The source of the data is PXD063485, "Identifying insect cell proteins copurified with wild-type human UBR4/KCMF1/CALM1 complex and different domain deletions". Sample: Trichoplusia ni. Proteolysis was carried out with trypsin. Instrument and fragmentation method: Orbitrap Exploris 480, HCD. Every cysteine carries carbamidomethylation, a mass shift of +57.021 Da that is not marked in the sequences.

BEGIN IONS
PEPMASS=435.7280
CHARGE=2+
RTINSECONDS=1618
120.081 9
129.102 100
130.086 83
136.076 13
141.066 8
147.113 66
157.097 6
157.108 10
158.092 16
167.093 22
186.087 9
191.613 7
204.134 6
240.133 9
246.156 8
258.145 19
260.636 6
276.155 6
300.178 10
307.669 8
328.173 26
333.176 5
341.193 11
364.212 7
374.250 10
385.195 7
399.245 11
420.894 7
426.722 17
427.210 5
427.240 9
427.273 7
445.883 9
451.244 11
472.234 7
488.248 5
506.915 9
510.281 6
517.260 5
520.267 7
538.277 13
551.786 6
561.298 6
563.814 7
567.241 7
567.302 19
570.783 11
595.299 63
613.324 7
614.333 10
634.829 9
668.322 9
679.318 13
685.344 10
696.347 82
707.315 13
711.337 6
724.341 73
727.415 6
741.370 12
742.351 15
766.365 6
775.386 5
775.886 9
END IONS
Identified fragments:
- y1 +K, 147.113
- y2 +E, 276.155
- y3 +G, 333.176
- b3 +RFF, 451.244
- b4 +S, 538.277
- b5 +G, 595.299
- b6 +E, 724.341
- y1-H2O, 129.102
- y1-NH3, 130.086
- y2-H2O, 258.145
- b4-H2O, 520.267
- b4-H2O++, 260.636
- b6-NH3, 707.315
- a4, 510.281
- a5, 567.302
- a6, 696.347
- precursor-H2O++, 426.722
- precursor-NH3++, 427.210
- F immonium, 120.081
Candidate: RFFSGEK - fairly confident
Mods: none; Theoretical neutral mass: 869.4396 Da; Error: +2.2 ppm; Matched intensity: 59%; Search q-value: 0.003; Observed mass: 869.441 Da; Order not fixed by the main ion series: R1-F3